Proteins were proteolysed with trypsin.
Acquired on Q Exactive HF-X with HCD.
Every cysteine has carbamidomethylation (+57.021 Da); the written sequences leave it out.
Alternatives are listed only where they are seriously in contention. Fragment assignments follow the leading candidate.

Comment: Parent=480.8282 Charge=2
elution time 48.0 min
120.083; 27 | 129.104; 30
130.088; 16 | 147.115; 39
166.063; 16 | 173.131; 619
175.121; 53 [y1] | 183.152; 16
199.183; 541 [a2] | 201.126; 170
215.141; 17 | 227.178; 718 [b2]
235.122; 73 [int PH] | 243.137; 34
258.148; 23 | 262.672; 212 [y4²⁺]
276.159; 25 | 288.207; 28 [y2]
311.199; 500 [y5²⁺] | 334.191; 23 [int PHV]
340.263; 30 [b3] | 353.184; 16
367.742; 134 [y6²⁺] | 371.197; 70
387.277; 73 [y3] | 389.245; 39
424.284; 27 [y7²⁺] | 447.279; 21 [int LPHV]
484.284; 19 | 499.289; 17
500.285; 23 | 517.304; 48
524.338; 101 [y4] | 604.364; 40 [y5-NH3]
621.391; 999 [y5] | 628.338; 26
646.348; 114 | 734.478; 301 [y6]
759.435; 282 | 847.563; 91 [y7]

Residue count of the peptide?
The peptide has 8 residues.

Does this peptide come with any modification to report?
None to report.

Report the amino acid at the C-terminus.
R, that is, arginine.

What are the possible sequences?
ILLPHVIR (firm)

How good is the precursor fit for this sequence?
Theory gives m/z 480.8213; the error is then +14.4 ppm.

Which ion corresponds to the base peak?
mz=621.391; ion=y5; description=the last 5 residues (PHVIR), charge 1+

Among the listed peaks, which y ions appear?
y1, y2, y3, y4, y5, y6 and y7.